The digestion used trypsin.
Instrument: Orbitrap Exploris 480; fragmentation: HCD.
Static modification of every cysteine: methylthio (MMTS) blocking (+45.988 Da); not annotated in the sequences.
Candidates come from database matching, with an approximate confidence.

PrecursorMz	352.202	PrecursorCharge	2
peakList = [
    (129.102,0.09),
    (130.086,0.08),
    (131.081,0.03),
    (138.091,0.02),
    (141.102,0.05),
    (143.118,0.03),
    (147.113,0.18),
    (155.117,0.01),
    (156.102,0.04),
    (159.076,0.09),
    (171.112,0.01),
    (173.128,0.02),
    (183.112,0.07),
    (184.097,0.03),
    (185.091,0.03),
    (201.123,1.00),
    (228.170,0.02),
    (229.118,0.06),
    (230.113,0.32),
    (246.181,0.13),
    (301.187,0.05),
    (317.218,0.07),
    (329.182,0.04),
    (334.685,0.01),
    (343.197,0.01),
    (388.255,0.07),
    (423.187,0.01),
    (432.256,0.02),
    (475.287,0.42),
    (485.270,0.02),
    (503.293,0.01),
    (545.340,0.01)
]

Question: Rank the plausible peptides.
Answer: {"DLSAAVK": "very high"}

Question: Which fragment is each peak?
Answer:
129.102 → y1-18
130.086 → y1-17
131.081 → int(SA-28)
143.118 → int(AV-28)
147.113 → y1
159.076 → int(SA)
171.112 → int(AV)
201.123 → a2
228.170 → y2-18
229.118 → b2
230.113 → int(SAA)
246.181 → y2
317.218 → y3
329.182 → int(SAAV)
343.197 → parent-18(2+)
388.255 → y4
475.287 → y5

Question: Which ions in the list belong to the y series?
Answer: y1, y2, y3, y4 and y5.

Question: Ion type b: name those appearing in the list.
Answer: b2.

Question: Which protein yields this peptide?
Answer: Uncharacterized protein (AXG93_3384s1200, A0A176WHL7), residues 154 to 160.

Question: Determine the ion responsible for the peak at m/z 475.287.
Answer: The peak at m/z 475.287 comes from y5, that is, the last 5 residues (SAAVK), charge 1+.